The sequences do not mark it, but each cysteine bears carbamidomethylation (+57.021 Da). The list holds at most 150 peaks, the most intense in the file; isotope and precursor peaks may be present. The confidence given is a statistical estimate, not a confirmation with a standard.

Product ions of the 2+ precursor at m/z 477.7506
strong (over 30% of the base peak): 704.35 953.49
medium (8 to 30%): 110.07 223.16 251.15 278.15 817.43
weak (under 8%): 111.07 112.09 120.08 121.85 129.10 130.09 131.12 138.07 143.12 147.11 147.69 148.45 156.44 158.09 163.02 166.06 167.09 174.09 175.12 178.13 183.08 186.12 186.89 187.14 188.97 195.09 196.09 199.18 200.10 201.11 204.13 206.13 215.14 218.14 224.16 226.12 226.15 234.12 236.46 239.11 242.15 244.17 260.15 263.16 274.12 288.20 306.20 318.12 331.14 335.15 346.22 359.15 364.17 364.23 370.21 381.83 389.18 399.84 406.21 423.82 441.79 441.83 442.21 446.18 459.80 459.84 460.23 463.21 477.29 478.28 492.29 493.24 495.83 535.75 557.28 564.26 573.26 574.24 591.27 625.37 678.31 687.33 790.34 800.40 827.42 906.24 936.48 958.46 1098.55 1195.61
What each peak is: imm(H) at 110.07, imm(H)+i at 111.07, imm(R-17) at 112.09, y1-17 at 158.09, y1 at 175.12, a2 at 223.16, a2+i at 224.16, int. LQ at 242.15, b2 at 251.15, y2-17 at 318.12, y2 at 335.15, b3-18 at 346.22, b3 at 364.23, int. LQQ at 370.21, y3-17 at 446.18, y3 at 463.21, b4 at 492.29, y4-18 at 573.26, y4-17 at 574.24, y4 at 591.27, y5-17 at 687.33, y5 at 704.35, y6-17 at 800.40, y6 at 817.43
Leading candidate: HLLQQCR
ID confidence: very high, 99%
Could also be: n/a
Formula: C39H67N15O11S | Calculated monoisotopic mass: 953.4865 Da | Error: +0.1 ppm | Intensity explained: 42% | Bonds covered: 6 of 6 | Source protein: Serine/threonine-protein phosphatase 6 regulatory subunit 1 (PPP6R1, Q9UPN7) | Residues: 432-438 | Precursor neutral mass: 953.487 Da

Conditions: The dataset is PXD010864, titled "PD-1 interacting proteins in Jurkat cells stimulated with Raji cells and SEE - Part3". The biological material was derived from Homo sapiens. Recorded for this sample: strain: Jurkat T cells with Raji B cells; material: cell lysate; extract: Strep-Tactin affinity purification of PD-1 complexes. Cleavage enzyme: trypsin. The instrument used was Orbitrap Fusion Lumos. The software merged each recognised isotope cluster into one peak at charge 1.